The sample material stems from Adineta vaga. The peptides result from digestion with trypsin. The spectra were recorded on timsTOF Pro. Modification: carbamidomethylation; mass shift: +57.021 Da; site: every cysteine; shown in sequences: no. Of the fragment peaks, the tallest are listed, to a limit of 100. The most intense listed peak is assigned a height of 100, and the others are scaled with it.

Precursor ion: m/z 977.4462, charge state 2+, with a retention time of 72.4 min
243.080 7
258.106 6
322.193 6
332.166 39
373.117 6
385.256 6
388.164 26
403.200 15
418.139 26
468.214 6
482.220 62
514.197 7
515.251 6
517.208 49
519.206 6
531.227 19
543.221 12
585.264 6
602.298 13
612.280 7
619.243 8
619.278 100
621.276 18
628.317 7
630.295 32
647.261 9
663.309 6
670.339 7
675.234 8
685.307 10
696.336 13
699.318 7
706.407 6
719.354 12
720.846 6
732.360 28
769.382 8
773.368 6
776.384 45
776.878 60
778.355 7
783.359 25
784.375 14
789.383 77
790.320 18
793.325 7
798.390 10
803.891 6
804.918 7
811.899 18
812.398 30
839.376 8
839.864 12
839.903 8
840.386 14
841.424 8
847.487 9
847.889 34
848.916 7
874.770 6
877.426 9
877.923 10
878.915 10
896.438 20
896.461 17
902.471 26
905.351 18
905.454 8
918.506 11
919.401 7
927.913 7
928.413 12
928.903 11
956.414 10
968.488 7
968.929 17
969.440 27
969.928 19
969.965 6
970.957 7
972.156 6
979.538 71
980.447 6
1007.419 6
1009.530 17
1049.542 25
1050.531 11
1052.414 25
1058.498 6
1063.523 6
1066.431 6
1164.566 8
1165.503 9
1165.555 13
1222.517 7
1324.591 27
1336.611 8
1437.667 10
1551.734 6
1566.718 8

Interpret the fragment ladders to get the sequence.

The precursor m/z of 977.4462 at charge 2+ translates to a neutral mass of 1952.878 Da.

y ladder from the C-terminus, baseline water + proton = 19.018:
y2 322.193: +303.175 = a gap that may be F + R (this step gives no order)
y3 482.220: +160.027 = C(+57.02)
y4 619.278: +137.058 = H
y5 732.360: +113.082 = L/I
y6 789.383: +57.023 = G
y7 902.471: +113.088 = L/I
y8 1049.542: +147.071 = F
y9 1164.566: +115.024 = D
y10 1324.591: +160.025 = C(+57.02)
y11 1437.667: +113.076 = L/I
y12 1566.718: +129.051 = E
Interval from the last y ion to the full peptide (MH+): 387.17 = a gap, not read here

Stepping through the b ions from the N-terminus, beginning from a proton (1.007):
b(n) 388.164: +387.157 = a gap, not read here
b(n) 517.208: +129.044 = E
b(n) 630.295: +113.087 = L/I
b(n) 790.320: +160.025 = C(+57.02)
b(n) 905.351: +115.031 = D
b(n) 1052.414: +147.063 = F
b(n) 1165.503: +113.089 = L/I
b(n) 1222.517: +57.014 = G

Result: <387.157>ELCDFLGLHC<303.175>, incomplete where a mass is shown. Any L could be I.

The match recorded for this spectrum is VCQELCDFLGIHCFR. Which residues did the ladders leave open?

VC[+57.0215]Q weighs 387.158, for the gap of 387.157.
FR weighs 303.170, for the gap of 303.175.
Calculated mass 1952.870 Da; observed 1952.878 Da.

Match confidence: firm
Peak annotations: 322.193 -> y2, 388.164 -> b3, 418.139 -> internal CQE, 482.220 -> y3, 517.208 -> b4, 531.227 -> internal CQEL, 602.298 -> a5, 612.280 -> b5-H2O, 619.278 -> y4, 630.295 -> b5, 719.354 -> y11++, 732.360 -> y5, 789.383 -> y6, 790.320 -> b6, 839.376 -> y13-NH3++, 847.889 -> y13++, 902.471 -> y7, 905.351 -> b7, 919.401 -> y14-NH3++, 927.913 -> y14++, 928.413 -> y14++ isotope, 968.929 -> precursor-NH3++, 1049.542 -> y8, 1052.414 -> b8, 1164.566 -> y9, 1165.503 -> b9, 1222.517 -> b10, 1324.591 -> y10, 1437.667 -> y11, 1566.718 -> y12